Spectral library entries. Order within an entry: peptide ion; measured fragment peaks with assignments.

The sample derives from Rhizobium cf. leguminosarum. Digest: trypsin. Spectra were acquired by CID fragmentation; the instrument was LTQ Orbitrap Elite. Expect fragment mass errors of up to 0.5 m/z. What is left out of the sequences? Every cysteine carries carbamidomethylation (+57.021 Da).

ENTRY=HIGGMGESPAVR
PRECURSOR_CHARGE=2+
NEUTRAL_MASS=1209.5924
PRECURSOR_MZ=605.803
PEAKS
177.96 ... 0.03
222.85 ... 0.15
223.83 ... 0.02
250.97 ... 0.23 b2
251.85 ... 0.05
260.01 ... 0.04
289.87 ... 0.03
299.91 ... 0.03
346.99 ... 0.06 b4-H2O
361.03 ... 0.05
403.01 ... 0.02
420.04 ... 0.06
442.17 ... 0.03 y4
458.04 ... 0.02
460.02 ... 0.02
476.17 ... 0.02
490.60 ... 0.02
496.04 ... 0.06 b5
525.61 ... 0.05
526.12 ... 0.02
529.16 ... 0.07 y5
529.99 ... 0.03 y5 13C
532.11 ... 0.02
537.09 ... 0.13 y11^2
537.51 ... 0.05
541.16 ... 0.15
542.18 ... 0.04
552.84 ... 0.03
559.42 ... 0.02
561.21 ... 0.03
570.25 ... 0.03
575.17 ... 0.04
577.09 ... 0.02
583.15 ... 0.02
585.12 ... 0.03
587.11 ... 0.19
588.17 ... 0.24
589.08 ... 0.04
596.50 ... 0.17 precursor-H2O^2
597.05 ... 0.16
597.68 ... 0.03
682.23 ... 0.05 b7
683.17 ... 0.03
715.19 ... 0.12 y7
716.36 ... 0.04 y7 13C
766.11 ... 0.02
769.19 ... 0.03 b8
774.76 ... 0.02
780.18 ... 0.02
783.18 ... 0.13
783.62 ... 0.15
784.21 ... 0.07
839.85 ... 0.06
840.23 ... 0.06
840.78 ... 0.03
846.21 ... 0.05 y8
860.25 ... 0.03
903.31 ... 0.06 y9
904.22 ... 0.06
960.35 ... 1.00 y10
961.29 ... 0.32 y10 13C
1036.28 ... 0.03 b11
1073.40 ... 0.11 y11
1074.36 ... 0.05 y11 13C
Probability correct: 99%

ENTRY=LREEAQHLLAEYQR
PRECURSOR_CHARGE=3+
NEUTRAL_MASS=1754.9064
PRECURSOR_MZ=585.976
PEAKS
410.57 ... 0.06
418.59 ... 0.32
419.09 ... 0.26
426.01 ... 0.06
432.58 ... 0.96 b7^2
433.03 ... 0.48
433.61 ... 0.12
466.09 ... 0.15 y3
475.11 ... 0.32
475.53 ... 0.21
480.11 ... 0.06
480.68 ... 0.09
489.11 ... 1.00 b8^2
489.52 ... 0.41
490.19 ... 0.11
491.59 ... 0.09
515.13 ... 0.14 y8^2
515.55 ... 0.08
529.60 ... 0.16
531.69 ... 0.12
532.77 ... 0.07
538.85 ... 0.12
545.63 ... 0.62 b9^2
546.19 ... 0.32
546.68 ... 0.12
567.16 ... 0.08
568.21 ... 0.11
569.25 ... 0.10
574.18 ... 0.06
574.61 ... 0.08
576.19 ... 0.11
576.69 ... 0.19
577.13 ... 0.23
577.71 ... 0.08
595.26 ... 0.13 y4
596.25 ... 0.06 y4 13C
619.17 ... 0.09
645.77 ... 0.14 b11^2
646.25 ... 0.13
657.75 ... 0.15
666.25 ... 0.72 y5
667.25 ... 0.24 y5 13C
668.26 ... 0.06
708.29 ... 0.18
709.29 ... 0.06
718.16 ... 0.06
727.28 ... 0.41 b6 or b12^2
728.29 ... 0.16
743.85 ... 0.06 y12^2
772.34 ... 0.20
777.36 ... 0.11
779.33 ... 0.81 y6
780.28 ... 0.40 y6 13C
781.27 ... 0.08
798.93 ... 0.07
807.27 ... 0.12
807.79 ... 0.44
808.36 ... 0.09
864.28 ... 0.16 b7
865.37 ... 0.06 b7 13C
869.31 ... 0.10
892.38 ... 0.26 y7
893.40 ... 0.12 y7 13C
961.45 ... 0.08
Probability correct: 99%